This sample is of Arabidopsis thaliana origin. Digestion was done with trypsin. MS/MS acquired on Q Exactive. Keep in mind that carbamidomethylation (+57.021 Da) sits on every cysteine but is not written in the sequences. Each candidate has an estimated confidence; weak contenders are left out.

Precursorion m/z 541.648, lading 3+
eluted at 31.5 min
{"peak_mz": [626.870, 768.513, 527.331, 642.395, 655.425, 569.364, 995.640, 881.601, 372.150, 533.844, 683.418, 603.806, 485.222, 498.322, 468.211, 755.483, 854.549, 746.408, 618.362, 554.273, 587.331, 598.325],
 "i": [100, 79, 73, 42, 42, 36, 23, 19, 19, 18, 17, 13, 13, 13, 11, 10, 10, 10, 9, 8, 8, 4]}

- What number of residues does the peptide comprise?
  Its length is 16 residues.

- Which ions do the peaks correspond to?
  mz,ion
527.331,y5+
655.425,y6+
768.513,y7+
881.601,y8+
995.640,y9+
498.322,y9++
533.844,y10++
569.364,y11++
626.870,y12++
683.418,y13++
618.362,y12-NH3++
468.211,b5-H2O+

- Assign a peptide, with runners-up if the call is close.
  EGAIDAANILKPALAR (very strong, 99%)

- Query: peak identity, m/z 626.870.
  The ion y12++ gives the peak at m/z 626.870; it corresponds to the last 12 residues (DAANILKPALAR), charge 2+.

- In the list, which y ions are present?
  y5, y6, y7, y8, y9, y10, y11, y12 and y13.

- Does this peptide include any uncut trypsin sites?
  None present.

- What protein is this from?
  Chaperone protein ClpC1, chloroplastic (CLPC1, Q9FI56), residues 385 to 400 (other genes whose proteins hold it: 4).